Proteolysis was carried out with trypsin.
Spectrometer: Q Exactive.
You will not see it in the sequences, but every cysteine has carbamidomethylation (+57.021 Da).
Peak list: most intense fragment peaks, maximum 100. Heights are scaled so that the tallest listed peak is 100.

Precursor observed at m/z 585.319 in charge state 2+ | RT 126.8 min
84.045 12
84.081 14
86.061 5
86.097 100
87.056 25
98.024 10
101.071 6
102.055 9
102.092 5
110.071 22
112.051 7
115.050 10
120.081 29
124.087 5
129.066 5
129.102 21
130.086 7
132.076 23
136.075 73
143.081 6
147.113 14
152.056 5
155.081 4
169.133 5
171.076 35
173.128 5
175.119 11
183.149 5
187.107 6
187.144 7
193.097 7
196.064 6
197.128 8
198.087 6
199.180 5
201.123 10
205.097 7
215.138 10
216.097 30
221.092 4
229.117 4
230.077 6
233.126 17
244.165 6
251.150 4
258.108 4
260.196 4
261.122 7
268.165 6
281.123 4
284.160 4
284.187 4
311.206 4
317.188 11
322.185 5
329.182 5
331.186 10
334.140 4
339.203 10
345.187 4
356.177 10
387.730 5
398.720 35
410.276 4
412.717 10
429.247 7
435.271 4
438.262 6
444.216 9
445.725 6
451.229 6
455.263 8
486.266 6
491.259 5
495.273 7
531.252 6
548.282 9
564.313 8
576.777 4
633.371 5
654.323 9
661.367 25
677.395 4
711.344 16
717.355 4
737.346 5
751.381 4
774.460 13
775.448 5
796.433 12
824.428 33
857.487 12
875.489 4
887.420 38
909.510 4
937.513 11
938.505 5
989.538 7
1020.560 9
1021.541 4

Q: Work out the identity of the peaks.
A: 86.097 -> immonium L/I; 120.081 -> immonium F; 661.367 -> b6; 110.071 -> immonium H; 84.081 -> immonium K-NH3; 147.113 -> y1; 84.045 -> immonium E-H2O; 937.513 -> y8-H2O; 215.138 -> b2; 548.282 -> b5; 102.055 -> immonium E; 197.128 -> b2-H2O; 187.144 -> a2; 130.086 -> y1-NH3; 491.259 -> b4; 938.505 -> y8-NH3; 633.371 -> a6

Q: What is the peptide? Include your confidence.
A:
* TLEFGLQPHK	0.95